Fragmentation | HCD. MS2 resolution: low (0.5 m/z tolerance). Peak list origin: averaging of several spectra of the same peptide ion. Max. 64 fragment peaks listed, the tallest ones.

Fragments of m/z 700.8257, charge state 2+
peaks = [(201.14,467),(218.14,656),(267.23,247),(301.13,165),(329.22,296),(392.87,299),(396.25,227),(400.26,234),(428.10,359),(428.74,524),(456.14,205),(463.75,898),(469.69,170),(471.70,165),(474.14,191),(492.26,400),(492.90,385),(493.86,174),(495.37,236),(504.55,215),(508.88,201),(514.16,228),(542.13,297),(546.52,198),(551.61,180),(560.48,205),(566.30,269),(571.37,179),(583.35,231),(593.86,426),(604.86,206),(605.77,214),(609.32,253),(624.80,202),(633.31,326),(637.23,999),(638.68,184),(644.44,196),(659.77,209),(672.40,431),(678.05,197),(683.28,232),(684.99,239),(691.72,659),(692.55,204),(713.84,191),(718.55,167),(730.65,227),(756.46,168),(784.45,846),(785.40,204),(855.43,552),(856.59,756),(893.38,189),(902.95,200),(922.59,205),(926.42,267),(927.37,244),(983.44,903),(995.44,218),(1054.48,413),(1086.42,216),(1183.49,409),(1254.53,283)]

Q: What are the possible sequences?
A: HEEVAAFAAGAEAQ
Estimated probability: 0.99

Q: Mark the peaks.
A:
218.14  y2
267.23  b2
392.87  b7 2+
396.25  b3
428.10  b8 2+
463.75  b9 2+
492.26  b10 2+
566.30  b5
609.32  a6
637.23  b6
691.72  p-H2O 2+
784.45  b7
785.40  b7 isotope
855.43  b8
926.42  b9
983.44  b10
1054.48  b11
1183.49  b12
1254.53  b13

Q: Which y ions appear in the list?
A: y2.